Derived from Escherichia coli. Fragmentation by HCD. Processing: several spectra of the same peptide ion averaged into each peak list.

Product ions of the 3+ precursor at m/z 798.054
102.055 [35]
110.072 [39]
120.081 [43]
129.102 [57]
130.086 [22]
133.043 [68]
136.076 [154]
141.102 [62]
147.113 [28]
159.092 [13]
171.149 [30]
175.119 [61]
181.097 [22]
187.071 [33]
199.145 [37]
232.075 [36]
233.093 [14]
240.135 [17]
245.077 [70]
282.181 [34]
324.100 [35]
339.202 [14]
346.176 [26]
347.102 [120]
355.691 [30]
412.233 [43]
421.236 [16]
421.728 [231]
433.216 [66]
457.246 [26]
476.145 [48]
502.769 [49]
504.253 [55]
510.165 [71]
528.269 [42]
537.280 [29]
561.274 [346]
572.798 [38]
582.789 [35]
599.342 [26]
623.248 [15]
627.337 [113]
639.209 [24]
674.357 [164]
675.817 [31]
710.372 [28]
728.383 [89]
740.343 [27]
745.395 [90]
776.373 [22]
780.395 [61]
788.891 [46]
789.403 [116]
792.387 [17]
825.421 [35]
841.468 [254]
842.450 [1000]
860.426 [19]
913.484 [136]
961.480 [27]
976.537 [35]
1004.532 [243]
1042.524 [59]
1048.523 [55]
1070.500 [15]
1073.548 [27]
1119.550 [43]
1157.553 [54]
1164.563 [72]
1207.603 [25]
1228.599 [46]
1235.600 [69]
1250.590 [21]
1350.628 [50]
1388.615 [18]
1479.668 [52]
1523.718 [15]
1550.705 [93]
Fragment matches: 102.055: imm E; 133.043: imm C(cam); 136.076: imm Y; 159.092: imm W; 175.119: y1; 187.071: internal AD; 232.075: internal C[+57.0215]A; 240.135: internal APA; 245.077: internal DE; 282.181: internal PAL; 324.100: internal YC[+57.0215]; 339.202: internal PALG; 347.102: internal C[+57.0215]AD; 355.691: b6-18(2+); 412.233: b7-18(2+); 421.236: b7(2+); 421.728: y9(2+); 433.216: y4; 457.246: y10(2+); 476.145: internal C[+57.0215]ADE; 502.769: b8(2+); 504.253: y5; 510.165: internal YC[+57.0215]AD; 528.269: b4; 561.274: y6; 582.789: b9(2+); 599.342: a5; 627.337: b5; 674.357: y7; 675.817: b11(2+); 710.372: b6-18; 728.383: b6; 740.343: b12(2+); 745.395: y8; 825.421: y9-17; 841.468: b7; 842.450: y9; 913.484: y10; 976.537: a8; 1004.532: b8; 1042.524: y11; 1157.553: y12; 1164.563: b9; 1207.603: a10; 1228.599: y13; 1235.600: b10; 1350.628: b11; 1388.615: y14; 1479.668: b12; 1550.705: b13
Potential peptides:
#1 RGWQVTLYC[+57.0215]ADEAPALGASGNR	0.99
PTMs: carbamidomethylation on C9 | Explained intensity: 82% | Protein's organism: Escherichia coli